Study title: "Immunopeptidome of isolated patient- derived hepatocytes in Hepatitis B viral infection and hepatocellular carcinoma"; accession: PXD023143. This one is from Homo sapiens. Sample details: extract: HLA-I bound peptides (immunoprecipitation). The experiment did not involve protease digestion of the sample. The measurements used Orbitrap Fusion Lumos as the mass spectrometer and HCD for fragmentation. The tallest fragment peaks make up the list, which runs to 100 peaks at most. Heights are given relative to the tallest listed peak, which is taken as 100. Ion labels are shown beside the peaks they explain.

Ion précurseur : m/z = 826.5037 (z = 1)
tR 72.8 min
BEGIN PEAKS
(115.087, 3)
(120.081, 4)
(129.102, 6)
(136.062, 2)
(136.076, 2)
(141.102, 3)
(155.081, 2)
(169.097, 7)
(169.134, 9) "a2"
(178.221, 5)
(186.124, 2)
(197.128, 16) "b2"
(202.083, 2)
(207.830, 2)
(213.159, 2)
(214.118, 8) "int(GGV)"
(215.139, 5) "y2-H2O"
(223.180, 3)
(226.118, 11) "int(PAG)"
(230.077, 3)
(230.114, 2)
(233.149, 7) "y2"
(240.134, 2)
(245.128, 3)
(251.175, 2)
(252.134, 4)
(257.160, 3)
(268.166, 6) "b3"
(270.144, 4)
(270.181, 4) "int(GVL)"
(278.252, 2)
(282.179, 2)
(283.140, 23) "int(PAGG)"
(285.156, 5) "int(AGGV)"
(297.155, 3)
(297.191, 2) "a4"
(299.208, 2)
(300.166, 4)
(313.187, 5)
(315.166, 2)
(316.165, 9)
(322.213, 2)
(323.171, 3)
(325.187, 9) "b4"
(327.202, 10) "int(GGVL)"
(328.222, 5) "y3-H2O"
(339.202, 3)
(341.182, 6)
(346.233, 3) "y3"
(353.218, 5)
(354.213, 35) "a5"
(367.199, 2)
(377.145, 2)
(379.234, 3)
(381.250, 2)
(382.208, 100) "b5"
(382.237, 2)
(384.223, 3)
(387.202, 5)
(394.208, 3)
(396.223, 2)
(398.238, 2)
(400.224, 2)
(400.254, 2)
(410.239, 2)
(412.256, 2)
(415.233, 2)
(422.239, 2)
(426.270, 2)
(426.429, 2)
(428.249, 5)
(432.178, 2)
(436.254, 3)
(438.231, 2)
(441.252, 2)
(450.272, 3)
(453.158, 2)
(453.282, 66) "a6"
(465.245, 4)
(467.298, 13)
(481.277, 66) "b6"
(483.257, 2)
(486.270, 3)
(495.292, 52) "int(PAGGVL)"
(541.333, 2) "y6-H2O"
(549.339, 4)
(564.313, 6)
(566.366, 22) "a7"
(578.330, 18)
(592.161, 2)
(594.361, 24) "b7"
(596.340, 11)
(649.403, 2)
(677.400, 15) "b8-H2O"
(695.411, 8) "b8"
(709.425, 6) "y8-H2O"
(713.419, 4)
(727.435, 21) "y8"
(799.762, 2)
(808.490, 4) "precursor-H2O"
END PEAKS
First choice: VPAGGVLTI - firm, 99%
Mods: none
Calculated mass: 825.4960 Da
Explained intensity: 69%
Backbone bonds with an ion: 8 of 8
Species: Homo sapiens
Stretches of unproven order: none